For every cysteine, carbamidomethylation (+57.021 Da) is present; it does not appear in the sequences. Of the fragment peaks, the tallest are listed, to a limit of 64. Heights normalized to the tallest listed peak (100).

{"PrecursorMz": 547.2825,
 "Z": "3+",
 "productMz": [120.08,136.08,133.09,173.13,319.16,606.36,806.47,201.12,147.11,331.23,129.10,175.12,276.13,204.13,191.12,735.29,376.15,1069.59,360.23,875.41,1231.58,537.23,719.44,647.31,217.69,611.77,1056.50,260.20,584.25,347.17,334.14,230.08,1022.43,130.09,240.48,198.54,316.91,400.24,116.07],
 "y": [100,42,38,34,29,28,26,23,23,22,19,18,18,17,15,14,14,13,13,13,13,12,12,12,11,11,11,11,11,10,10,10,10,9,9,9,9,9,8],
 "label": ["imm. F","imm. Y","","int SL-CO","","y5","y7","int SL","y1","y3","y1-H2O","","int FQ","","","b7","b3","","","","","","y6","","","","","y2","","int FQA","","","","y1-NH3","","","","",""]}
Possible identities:
  DPYSGQSVSLFQALK | 0.99
Mods: none; Monoisotopic mass: 1638.8253 Da; Explained intensity: 57%; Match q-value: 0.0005; Measured neutral mass: 1638.826 Da; Order not fixed by the main ion series: D1-Y3, S4-S7, F11-Q12

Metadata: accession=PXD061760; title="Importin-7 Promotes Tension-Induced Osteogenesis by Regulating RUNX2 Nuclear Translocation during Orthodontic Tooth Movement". The sample originates from Rattus norvegicus. The peptides result from digestion with trypsin. The mass spectrometer was Q Exactive. The software merged each recognised isotope cluster into one peak at charge 1.